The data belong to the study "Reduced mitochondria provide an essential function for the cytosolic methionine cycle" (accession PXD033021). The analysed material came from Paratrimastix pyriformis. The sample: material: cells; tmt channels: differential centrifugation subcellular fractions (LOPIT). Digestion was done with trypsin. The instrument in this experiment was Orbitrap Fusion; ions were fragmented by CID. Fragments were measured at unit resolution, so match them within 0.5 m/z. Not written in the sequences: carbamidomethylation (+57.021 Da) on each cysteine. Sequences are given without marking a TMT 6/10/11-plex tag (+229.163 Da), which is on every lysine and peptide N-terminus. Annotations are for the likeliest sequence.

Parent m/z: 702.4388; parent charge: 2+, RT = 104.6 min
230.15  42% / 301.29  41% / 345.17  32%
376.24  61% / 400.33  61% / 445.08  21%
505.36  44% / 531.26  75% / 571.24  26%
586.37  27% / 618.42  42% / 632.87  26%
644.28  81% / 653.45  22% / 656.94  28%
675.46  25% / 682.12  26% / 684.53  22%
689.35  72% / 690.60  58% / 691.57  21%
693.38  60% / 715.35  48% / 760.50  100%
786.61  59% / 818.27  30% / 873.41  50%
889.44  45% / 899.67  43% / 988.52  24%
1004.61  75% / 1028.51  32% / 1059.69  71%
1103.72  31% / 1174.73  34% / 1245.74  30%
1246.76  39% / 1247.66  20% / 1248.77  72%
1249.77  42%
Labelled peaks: {"y1 +K": 376.24, "y2 +E": 505.36, "y3 +I": 618.42, "y4 +A": 689.35, "y4++": 345.17, "y5 +A": 760.50, "y6 +I": 873.41, "y7 +M": 1004.61, "y8 +V": 1103.72, "b1 +A": 301.29, "b2 +V": 400.33, "b3 +M": 531.26, "b4 +I": 644.28, "b5 +A": 715.35, "b6 +A": 786.61, "b7 +I": 899.67, "b8 +E": 1028.51, "prec-H2O++": 693.38}
Ranking:
  AVMIAAIEK | near certain
PTMs: only the fixed ones | Chemical formula: C58[13C]8H116N12[15N]2O16S | Theoretical neutral mass: 1402.8624 Da | Explained intensity: 57% | Cleavages seen: 8 of 8 | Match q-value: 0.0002 | Protein: Pre-mRNA-splicing factor RSE1 (PAPYR_6125, A0ABQ8UH97) | Precursor neutral mass: 1402.863 Da